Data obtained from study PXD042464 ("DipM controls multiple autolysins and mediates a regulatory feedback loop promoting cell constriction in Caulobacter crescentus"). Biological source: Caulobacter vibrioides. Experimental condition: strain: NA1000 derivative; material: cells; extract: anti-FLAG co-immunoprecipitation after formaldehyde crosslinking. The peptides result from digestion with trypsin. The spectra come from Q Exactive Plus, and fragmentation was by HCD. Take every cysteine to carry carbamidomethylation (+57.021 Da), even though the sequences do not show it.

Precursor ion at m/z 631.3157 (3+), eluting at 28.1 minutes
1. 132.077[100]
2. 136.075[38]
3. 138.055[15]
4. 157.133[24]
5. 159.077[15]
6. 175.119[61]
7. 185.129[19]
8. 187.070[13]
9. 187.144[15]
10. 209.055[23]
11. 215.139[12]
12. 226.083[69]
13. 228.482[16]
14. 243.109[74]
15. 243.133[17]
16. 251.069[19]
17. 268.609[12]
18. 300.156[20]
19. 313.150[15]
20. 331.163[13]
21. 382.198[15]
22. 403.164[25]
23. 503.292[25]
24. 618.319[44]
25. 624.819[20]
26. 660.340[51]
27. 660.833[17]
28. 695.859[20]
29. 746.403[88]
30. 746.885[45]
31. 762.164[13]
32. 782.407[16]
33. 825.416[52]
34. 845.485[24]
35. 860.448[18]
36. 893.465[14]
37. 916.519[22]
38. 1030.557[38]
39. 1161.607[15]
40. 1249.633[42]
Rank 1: NQSATAASMNAVKDSLQR
How sure: 0.99
Modified residues: none
Mass error: +1.8 ppm
Intensity explained: 47%
Species: Caulobacter vibrioides
Order not shown by the fragments: N1-Q2, S3-T5, V12-K13, S15-Q17
Matched peaks: {"internal SA": 159.077, "y1": 175.119, "b2-NH3": 226.083, "b2": 243.109, "internal KDS-H2O": 313.150, "internal KDS": 331.163, "y4": 503.292, "y5": 618.319, "y11++": 624.819, "y12++": 660.340, "y13++": 695.859, "y16++": 825.416, "y7": 845.485, "y8": 916.519, "y9": 1030.557, "y10": 1161.607}